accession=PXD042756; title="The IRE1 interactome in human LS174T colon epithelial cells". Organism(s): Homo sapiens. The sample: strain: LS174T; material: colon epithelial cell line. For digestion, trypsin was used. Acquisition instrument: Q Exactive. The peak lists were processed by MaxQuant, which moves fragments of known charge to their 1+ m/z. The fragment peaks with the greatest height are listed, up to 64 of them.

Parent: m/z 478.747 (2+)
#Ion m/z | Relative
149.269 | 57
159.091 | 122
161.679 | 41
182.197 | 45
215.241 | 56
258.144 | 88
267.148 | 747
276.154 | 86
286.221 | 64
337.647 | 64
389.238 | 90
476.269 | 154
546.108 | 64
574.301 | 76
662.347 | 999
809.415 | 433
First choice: FFWSLEK (prob. 99%)
Chemical formula: C49H65N9O11
Calculated monoisotopic mass: 955.4804 Da
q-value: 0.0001
Neutral mass: 955.479 Da
Specificity: one end was not made by the enzyme
Order not shown by the fragments: E6-K7
Ions assigned:
- Imm-W, 159.091
- y2-H2O, 258.144
- a2, 267.148
- y2, 276.154
- y3, 389.238
- y4, 476.269
- y5, 662.347
- y6, 809.415